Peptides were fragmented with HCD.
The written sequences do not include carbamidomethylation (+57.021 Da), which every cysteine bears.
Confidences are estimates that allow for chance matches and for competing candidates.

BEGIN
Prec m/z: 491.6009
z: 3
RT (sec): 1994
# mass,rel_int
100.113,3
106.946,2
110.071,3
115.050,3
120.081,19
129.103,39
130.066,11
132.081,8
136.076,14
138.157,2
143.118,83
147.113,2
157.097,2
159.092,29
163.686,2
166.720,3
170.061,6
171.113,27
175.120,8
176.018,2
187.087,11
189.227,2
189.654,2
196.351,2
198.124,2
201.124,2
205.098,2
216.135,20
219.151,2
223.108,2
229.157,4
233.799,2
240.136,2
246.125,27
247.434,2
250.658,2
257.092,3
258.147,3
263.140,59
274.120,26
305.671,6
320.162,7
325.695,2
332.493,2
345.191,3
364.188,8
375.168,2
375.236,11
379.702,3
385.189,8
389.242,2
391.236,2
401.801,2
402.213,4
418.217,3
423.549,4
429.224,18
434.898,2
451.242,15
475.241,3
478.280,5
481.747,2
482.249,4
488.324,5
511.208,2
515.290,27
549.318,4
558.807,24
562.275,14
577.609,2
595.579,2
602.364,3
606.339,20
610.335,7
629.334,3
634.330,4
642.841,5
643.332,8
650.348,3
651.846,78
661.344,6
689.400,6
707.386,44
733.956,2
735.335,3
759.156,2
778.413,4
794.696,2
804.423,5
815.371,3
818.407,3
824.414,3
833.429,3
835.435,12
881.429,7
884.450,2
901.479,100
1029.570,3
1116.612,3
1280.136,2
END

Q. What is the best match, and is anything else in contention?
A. AVWSKPDSNLSLR
Reliability: 99%

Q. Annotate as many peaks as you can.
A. 175.120 y1; 375.236 y3; 488.324 y4; 602.364 y5; 689.400 y6; 804.423 y7; 901.479 y8; 451.242 y8(2+); 1029.570 y9; 515.290 y9(2+); 1116.612 y10; 558.807 y10(2+); 651.846 y11(2+); 434.898 y11(3+); 171.113 b2; 884.450 y8-17; 642.841 y11-18(2+); 643.332 y11-17(2+); 143.118 a2; 198.124 internal-SK-18; 201.124 internal-LS; 216.135 internal-SK; 246.125 internal-WS-28; 274.120 internal-WS; 402.213 internal-WSK; 159.092 immonium W